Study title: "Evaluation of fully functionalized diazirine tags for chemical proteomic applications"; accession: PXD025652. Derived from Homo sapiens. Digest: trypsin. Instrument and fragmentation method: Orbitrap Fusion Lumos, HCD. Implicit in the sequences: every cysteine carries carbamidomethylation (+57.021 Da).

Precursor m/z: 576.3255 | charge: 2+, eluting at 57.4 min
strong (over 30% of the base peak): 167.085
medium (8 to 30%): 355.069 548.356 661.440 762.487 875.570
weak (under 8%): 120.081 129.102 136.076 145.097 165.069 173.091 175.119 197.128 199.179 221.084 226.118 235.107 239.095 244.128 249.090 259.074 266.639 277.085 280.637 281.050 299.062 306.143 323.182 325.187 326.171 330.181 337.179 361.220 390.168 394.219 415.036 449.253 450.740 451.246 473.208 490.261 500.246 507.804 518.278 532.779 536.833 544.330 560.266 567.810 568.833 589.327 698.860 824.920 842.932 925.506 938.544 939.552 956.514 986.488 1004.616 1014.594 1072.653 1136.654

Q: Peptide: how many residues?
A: 9 residues long.

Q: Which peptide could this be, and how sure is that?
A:
  M[Oxidation]ELTIFILR	0.99

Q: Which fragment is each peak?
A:
ion	m/z
immonium F	120.081
y_1	175.119
a_2	249.090
b_2-H2O	259.074
b_2	277.085
b_3-CH4SO	326.171
b_3	390.168
b_4-H2O	473.208
precursor-CH4SO²⁺	544.330
y_4	548.356
precursor-NH3²⁺	567.810
y_5	661.440
y_6	762.487
y_7	875.570
y_8	1004.616

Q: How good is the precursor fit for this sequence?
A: Theory gives m/z 576.3283; the error is then -4.8 ppm.

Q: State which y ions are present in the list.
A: y1, y4, y5, y6, y7 and y8.

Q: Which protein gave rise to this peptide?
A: Thiol S-methyltransferase TMT1A (TMT1A, Q9H8H3), residues 1 to 9.